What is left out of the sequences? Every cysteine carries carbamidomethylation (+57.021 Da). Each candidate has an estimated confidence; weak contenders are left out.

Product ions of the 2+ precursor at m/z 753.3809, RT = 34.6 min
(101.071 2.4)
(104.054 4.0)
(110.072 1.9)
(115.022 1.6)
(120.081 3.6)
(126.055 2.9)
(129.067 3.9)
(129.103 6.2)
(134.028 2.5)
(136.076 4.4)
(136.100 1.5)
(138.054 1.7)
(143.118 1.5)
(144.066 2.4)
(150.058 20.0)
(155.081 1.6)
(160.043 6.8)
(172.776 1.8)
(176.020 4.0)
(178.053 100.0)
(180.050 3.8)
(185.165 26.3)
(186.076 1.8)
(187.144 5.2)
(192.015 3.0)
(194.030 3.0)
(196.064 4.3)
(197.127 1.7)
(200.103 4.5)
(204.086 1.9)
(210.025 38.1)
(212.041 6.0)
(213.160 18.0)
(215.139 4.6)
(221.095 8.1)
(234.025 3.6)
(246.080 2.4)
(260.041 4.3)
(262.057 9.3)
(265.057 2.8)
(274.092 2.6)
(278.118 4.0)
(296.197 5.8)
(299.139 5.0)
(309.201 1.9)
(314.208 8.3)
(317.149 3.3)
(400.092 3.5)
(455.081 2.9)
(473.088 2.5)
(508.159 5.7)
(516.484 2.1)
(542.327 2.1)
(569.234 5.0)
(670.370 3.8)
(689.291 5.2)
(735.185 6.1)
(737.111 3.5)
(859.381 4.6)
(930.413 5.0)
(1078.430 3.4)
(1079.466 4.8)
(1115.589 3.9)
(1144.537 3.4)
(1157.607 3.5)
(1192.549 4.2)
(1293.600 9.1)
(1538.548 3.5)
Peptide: VLTIDEKGTEAAGAM (0.99)
Monoisotopic mass: 1504.7443 Da; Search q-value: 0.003; Precursor neutral mass: 1504.747 Da; Order taken from the database: V1-L2, D5-A11
Fragment matches:
ion	m/z
immonium M	104.054
y1	150.058
a2	185.165
int. AAG	200.103
b2	213.160
y2	221.095
y3	278.118
b3-H2O	296.197
b3	314.208
y8-H2O	689.291
y11	1079.466
b11	1157.607
y12	1192.549
y13	1293.600

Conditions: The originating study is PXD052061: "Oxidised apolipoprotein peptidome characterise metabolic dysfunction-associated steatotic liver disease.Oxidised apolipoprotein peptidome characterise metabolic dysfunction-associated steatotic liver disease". This sample is of Homo sapiens origin. The sample: material: serum. Digestion: none; peptides measured without protease treatment. The mass spectrometer used for acquisition was Q Exactive.